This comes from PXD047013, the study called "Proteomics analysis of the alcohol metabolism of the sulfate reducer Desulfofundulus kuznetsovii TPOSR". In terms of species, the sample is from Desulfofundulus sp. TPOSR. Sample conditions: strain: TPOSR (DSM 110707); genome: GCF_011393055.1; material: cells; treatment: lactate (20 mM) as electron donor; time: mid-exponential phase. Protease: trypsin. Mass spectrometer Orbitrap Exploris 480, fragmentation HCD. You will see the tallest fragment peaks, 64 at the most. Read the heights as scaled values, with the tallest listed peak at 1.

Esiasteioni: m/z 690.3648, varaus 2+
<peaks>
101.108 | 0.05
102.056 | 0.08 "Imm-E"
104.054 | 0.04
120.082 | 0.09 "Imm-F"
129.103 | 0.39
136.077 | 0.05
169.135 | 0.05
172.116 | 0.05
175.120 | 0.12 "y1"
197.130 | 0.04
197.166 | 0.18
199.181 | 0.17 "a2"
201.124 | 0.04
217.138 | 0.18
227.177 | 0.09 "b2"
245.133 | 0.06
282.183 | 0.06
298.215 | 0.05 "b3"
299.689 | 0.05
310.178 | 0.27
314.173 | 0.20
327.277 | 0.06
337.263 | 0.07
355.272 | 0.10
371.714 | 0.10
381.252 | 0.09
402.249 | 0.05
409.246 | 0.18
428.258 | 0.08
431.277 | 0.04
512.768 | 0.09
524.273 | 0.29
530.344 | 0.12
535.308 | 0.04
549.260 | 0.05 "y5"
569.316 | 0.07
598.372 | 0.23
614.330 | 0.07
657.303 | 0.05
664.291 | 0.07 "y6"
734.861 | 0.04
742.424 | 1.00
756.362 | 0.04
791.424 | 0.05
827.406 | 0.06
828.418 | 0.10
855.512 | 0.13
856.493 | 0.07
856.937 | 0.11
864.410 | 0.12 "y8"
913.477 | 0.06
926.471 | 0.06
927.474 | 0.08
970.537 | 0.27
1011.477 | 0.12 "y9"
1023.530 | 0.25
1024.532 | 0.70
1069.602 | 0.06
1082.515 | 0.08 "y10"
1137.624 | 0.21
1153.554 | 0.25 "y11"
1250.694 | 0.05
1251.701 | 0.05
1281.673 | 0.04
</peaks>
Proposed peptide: IIAAFSLDTEGSR (probable, 90%)
Mods: none | Calculated monoisotopic mass: 1378.7092 Da | Cleavages seen: 7 of 12 | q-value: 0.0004 | From protein: Serine/threonine protein kinase (SAMN02745219_01084, A0A1M6E0S9) | Location: 617-629 | Neutral mass: 1378.715 Da | Order taken from the database: S6-L7, T9-S12
Probable second peptide in the scan: KILPVAVFGYDR, charge 2, m/z 689.40; its peaks: b3 (355.272); y5 (657.303); y7 (827.406); y9 (1023.530)